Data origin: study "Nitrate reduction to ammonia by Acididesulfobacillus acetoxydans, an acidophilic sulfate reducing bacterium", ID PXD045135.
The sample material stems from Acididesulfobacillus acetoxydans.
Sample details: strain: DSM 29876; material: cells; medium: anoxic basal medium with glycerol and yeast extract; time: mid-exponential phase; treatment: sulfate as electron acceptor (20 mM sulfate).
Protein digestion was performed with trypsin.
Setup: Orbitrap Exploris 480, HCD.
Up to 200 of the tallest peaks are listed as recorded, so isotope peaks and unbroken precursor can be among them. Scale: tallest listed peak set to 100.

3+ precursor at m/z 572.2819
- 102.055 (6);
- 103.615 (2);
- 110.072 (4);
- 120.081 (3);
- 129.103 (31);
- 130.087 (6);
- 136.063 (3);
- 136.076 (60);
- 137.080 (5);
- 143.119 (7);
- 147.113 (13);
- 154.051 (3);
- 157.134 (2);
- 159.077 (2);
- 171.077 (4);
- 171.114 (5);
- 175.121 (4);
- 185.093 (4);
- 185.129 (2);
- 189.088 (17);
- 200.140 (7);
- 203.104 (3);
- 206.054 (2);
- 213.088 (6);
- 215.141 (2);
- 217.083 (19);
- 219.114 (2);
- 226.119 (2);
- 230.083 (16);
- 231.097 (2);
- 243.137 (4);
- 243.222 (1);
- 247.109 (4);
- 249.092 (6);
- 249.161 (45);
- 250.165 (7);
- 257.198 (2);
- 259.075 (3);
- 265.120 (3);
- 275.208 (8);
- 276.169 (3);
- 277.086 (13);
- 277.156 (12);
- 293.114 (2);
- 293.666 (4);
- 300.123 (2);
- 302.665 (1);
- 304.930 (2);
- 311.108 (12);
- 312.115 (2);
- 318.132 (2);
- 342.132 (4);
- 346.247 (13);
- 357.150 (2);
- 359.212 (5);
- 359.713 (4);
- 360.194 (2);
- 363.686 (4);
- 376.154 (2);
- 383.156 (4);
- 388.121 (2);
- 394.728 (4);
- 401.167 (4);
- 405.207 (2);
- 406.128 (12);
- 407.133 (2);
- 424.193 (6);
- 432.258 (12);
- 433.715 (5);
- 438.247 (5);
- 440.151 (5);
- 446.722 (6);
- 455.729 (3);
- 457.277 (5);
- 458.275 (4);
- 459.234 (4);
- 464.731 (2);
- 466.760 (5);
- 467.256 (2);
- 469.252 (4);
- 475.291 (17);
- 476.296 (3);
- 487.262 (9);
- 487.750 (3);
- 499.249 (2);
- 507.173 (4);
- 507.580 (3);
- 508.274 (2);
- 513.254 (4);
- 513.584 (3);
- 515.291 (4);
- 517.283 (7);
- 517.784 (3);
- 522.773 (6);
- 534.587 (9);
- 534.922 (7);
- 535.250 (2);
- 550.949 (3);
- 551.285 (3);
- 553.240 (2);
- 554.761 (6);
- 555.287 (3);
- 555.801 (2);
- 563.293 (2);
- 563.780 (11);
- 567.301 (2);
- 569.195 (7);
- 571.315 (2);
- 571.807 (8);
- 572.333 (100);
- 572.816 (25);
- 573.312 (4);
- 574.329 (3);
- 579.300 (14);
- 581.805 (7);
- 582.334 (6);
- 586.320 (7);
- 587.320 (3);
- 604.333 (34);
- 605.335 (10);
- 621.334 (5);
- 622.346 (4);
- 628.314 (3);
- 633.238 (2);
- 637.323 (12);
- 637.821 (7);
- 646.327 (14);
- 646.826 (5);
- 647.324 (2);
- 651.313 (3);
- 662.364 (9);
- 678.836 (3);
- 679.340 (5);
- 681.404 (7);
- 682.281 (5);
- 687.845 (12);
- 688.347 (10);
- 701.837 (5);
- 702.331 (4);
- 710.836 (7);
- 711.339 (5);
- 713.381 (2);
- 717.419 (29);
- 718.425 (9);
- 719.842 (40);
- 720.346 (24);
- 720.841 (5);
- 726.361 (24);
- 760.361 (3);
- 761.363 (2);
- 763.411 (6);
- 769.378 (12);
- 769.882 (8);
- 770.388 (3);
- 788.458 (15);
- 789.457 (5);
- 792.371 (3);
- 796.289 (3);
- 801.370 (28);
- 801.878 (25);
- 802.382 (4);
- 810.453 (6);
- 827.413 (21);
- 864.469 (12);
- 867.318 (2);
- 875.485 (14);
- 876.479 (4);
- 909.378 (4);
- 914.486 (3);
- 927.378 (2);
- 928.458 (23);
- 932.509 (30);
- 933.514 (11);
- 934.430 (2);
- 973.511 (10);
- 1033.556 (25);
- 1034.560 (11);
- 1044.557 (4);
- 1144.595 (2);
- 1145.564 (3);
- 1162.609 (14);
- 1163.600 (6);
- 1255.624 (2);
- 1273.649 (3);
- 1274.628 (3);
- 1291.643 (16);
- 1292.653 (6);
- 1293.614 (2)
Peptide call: IYM(ox)EETGSALEEAKK
Probability correct: 0.99
Modifications: oxidation on M3 | Formula: C73H119N17O28S | Bond coverage: 14 of 14 | Measured neutral mass: 1713.824 Da
Matched peaks: 102.055 (Imm-E) | 129.103 (y1-H2O) | 130.087 (y1-NH3) | 136.076 (Imm-Y) | 137.080 (Imm-Y 13C) | 147.113 (y1) | 157.134 (AL-CO internal) | 159.077 (TG internal) | 185.129 (AL internal) | 200.140 (AK internal) | 203.104 (ET-CO internal) | 213.088 (ET-H2O internal) | 215.141 (LE-CO internal) | 231.097 (ET internal) | 243.137 (LE internal) | 249.092 (M(ox)E-CO internal) | 249.161 (a2) | 250.165 (a2 13C) | 257.198 (y2-H2O) | 259.075 (M(ox)E-H2O internal) | 275.208 (y2) | 277.086 (M(ox)E internal) | 277.156 (b2) | 293.666 (y5-H2O^2) | 302.665 (y5^2) | 311.108 (YM(ox) internal) | 346.247 (y3) | 359.212 (y6^2) | 359.713 (y6^2 13C) | 360.194 (b3-CH4SO) | 388.121 (M(ox)EE-H2O internal) | 394.728 (y7^2) | 406.128 (M(ox)EE internal) | 407.133 (M(ox)EE internal 13C) | 424.193 (b3) | 438.247 (y8^2) | 440.151 (YM(ox)E internal) | 457.277 (y4-H2O) | 466.760 (y9^2) | 475.291 (y4) | 476.296 (y4 13C) | 508.274 (y10-H2O^2) | 517.283 (y10^2) | 517.784 (y10^2 13C) | 534.587 (y14^3) | 534.922 (y14^3 13C) | 550.949 (prec-CH4SO^3) | 551.285 (prec-CH4SO^3 13C) | 553.240 (b4) | 569.195 (YM(ox)EE internal) | 581.805 (y11^2) | 586.320 (y5-H2O) | 587.320 (y5-H2O 13C) | 604.333 (y5) | 605.335 (y5 13C) | 637.323 (y12-H2O^2) | 637.821 (y12-H2O^2 13C) | 646.327 (y12^2) | 646.826 (y12^2 13C) | 647.324 (y12^2 13C2) | 682.281 (b5) | 687.845 (y13-CH4SO^2) | 688.347 (y13-CH4SO^2 13C) | 710.836 (y13-H2O^2) | 711.339 (y13-H2O^2 13C) | 717.419 (y6) | 718.425 (y6 13C) | 719.842 (y13^2) | 720.346 (y13^2 13C) | 720.841 (y13^2 13C2) | 769.378 (y14-CH4SO^2) | 769.882 (y14-CH4SO^2 13C) | 770.388 (y14-CH4SO^2 13C2) | 788.458 (y7) | 789.457 (y7 13C) | 792.371 (y14-H2O^2) | 801.370 (y14^2) | 801.878 (y14^2 13C) | 802.382 (y14^2 13C2) | 875.485 (y8) | 909.378 (b8-H2O) | 914.486 (y9-H2O) | 927.378 (b8) | 932.509 (y9) | 933.514 (y9 13C) | 1033.556 (y10) | 1034.560 (y10 13C) | 1144.595 (y11-H2O) | 1145.564 (y11-NH3) | 1162.609 (y11) | 1273.649 (y12-H2O) | 1274.628 (y12-NH3) | 1291.643 (y12) | 1292.653 (y12 13C)
Probably mixed in: SETTFM(ox)GVTR, 2+, precursor 572.77. Ions: 175.121 (y1) | 217.083 (b2) | 276.169 (y2) | 318.132 (b3) | 432.258 (y4) | 726.361 (y6) | 827.413 (y7) | 928.458 (y8)